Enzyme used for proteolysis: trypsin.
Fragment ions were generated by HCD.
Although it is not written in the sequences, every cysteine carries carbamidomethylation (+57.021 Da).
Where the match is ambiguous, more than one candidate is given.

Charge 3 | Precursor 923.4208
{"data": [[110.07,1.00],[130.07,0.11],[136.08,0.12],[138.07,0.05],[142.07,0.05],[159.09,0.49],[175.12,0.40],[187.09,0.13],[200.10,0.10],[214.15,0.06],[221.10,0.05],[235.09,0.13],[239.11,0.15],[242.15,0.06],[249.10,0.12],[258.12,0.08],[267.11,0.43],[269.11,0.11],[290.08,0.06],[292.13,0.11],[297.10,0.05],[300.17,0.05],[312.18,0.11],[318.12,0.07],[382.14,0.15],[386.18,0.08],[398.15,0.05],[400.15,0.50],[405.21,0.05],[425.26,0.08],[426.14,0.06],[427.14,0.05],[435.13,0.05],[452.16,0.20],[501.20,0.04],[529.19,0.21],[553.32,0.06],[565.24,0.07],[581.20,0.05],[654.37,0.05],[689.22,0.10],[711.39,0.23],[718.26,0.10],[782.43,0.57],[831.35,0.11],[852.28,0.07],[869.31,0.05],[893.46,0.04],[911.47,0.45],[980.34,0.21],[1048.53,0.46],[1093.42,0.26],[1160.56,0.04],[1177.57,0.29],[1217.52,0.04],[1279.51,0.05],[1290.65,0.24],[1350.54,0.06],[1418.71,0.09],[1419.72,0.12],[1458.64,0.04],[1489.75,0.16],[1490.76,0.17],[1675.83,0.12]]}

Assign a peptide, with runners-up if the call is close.
MMHECYQIWAQLEHEAGTQLHR - very strong, 99%

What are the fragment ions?
175.12  y1
312.18  y2
425.26  y3
553.32  y4
654.37  y5
711.39  y6
782.43  y7
911.47  y8
1048.53  y9
1177.57  y10
1290.65  y11
1418.71  y12
1489.75  y13
1675.83  y14
400.15  b3
529.19  b4
689.22  b5
852.28  b6
980.34  b7
1093.42  b8
1279.51  b9
1350.54  b10
893.46  y8-H2O
382.14  b3-H2O
235.09  a2
501.20  a4
200.10  AQ internal
214.15  QI-CO internal
239.11  HE-CO internal
242.15  QI internal
249.10  HE-H2O internal
258.12  WA internal
267.11  HE internal
269.11  MH internal
290.08  EC internal
292.13  YQ internal
300.17  IW internal
386.18  WAQ internal
398.15  MHE internal
405.21  YQI internal
427.14  HEC internal
452.16  CYQ internal
565.24  CYQI internal
581.20  ECYQ internal
110.07  imm. H
136.08  imm. Y
159.09  imm. W
1419.72  y12 iso1
1490.76  y13 iso1

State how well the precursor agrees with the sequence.
theoretical_mz=923.4212; error=-0.4 ppm.

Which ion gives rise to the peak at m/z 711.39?
It is y6 at m/z 711.39: the last 6 residues (GTQLHR), charge 1+.